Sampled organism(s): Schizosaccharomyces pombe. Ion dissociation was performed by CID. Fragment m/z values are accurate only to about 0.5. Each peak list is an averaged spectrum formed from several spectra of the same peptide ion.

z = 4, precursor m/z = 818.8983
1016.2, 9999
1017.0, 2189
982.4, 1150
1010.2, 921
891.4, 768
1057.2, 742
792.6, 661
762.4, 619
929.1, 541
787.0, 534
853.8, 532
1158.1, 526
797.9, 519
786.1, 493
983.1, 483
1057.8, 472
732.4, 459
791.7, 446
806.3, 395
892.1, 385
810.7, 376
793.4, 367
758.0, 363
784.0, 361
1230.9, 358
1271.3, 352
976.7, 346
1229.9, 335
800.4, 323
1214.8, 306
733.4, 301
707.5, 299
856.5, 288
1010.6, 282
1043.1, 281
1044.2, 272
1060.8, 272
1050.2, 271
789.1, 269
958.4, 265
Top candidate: NITC[Carbamidomethyl]LIVSHDSSFLDHVC[Carbamidomethyl]TDIIHYEGVK
Probability: 99%
Modifications: carbamidomethylation on C4 and carbamidomethylation on C18 | Chemical formula: C143H222N38O46S2 | Share of listed intensity explained: 46% | From protein: mRNA export factor elf1 (elf1, O14134) | Protein positions: 610-637 | Taxon: Schizosaccharomyces pombe
Annotated peaks:
1016.2 y26^3
982.4 y25^3
1010.2 b26^3 or y26-H2O^3
1158.1 b20^2
732.4 y6
958.4 y8